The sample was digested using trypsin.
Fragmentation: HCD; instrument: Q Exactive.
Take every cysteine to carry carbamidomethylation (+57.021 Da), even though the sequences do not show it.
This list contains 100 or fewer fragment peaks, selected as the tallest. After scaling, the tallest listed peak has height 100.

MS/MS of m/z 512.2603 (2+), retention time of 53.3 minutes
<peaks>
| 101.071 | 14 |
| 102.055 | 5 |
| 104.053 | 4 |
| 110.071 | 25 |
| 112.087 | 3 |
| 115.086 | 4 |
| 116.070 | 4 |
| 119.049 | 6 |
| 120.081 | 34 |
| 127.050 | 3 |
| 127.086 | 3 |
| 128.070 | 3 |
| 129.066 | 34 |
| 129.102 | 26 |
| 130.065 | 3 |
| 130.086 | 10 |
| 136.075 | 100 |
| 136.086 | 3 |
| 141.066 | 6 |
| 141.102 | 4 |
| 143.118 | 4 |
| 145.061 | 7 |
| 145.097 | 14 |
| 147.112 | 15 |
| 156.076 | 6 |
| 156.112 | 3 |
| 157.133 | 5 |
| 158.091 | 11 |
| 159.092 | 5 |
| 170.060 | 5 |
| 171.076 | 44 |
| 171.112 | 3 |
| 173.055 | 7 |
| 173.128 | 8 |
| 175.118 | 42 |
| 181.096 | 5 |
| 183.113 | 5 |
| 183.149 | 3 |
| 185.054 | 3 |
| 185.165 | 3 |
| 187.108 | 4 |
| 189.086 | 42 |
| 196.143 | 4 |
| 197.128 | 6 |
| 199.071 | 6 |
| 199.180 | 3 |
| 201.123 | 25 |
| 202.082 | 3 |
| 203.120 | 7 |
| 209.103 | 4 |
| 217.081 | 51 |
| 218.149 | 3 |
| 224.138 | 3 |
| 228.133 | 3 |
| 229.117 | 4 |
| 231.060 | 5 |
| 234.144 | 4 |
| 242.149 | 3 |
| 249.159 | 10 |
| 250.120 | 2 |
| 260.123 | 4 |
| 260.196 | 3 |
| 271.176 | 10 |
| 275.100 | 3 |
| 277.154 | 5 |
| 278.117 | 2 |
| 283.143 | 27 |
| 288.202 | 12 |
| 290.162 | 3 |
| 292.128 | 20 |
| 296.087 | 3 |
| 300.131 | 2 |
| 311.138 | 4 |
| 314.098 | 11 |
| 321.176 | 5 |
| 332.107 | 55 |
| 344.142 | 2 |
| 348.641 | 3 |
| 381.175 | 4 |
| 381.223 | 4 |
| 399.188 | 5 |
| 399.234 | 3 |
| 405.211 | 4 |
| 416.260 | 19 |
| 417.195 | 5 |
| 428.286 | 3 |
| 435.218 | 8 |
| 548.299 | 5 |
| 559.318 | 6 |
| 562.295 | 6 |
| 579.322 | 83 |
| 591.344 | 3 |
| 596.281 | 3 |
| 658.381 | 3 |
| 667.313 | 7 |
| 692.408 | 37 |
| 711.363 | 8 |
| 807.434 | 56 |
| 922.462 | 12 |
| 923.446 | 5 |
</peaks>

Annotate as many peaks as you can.
175.118 = y1; 288.202 = y2; 416.260 = y3; 579.322 = y4; 290.162 = y4++; 692.408 = y5; 807.434 = y6; 922.462 = y7; 217.081 = b2; 332.107 = b3; 158.091 = y1-NH3; 271.176 = y2-NH3; 399.234 = y3-NH3; 562.295 = y4-NH3; 199.071 = b2-H2O; 314.098 = b3-H2O; 189.086 = a2; 201.123 = int DI-CO; 229.117 = int DI; 231.060 = int DD; 242.149 = int QI; 249.159 = int IY-CO; 277.154 = int IY; 292.128 = int YQ; 344.142 = int DDI; 405.211 = int IYQ; 101.071 = Q immonium; 112.087 = R-NH3 immonium; 136.075 = Y immonium

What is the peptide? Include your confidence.
TDDIYQIR
Match confidence: 99%

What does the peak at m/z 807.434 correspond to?
Peak m/z 807.434 -> y6: the last 6 residues (DIYQIR), charge 1+.

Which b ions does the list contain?
b2 and b3.

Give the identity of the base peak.
m/z 136.075 is Y immonium: the immonium ion of tyrosine.